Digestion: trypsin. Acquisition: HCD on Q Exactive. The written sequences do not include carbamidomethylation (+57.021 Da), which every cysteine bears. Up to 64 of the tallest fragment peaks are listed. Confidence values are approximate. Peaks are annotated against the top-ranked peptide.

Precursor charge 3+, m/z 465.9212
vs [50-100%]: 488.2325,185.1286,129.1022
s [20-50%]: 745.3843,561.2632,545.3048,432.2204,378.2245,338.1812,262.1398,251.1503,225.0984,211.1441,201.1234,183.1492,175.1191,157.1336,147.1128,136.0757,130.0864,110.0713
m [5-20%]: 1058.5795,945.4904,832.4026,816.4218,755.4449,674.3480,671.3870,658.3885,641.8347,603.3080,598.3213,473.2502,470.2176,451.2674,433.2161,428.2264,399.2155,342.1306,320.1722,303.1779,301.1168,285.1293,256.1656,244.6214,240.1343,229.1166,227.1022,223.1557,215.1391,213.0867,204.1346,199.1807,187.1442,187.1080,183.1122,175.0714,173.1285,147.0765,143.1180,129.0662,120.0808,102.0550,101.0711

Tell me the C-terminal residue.
Lysine [K].

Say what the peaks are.
y1+ +K: 147.1128
y2+ +D: 262.1398
y4+ +PE: 488.2325
y4++: 244.6214
y7+ +SEK: 832.4026
y8+ +L: 945.4904
y8++: 473.2502
y9+ +L: 1058.5795
y10++ +H: 598.3213
y10+++: 399.2155
y11++ +S: 641.8347
y11+++: 428.2264
b2+ +LS: 201.1234
b3+ +H: 338.1812
b4+ +L: 451.2674
y1-H2O+: 129.1022
y1-NH3+: 130.0864
y4-H2O+: 470.2176
b2-H2O+: 183.1122
b3-H2O+: 320.1722
a2+: 173.1285
internal PED: 342.1306
immonium E: 102.0550
immonium H: 110.0713

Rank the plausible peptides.
#1 LSHLLSEKPEDK, 99%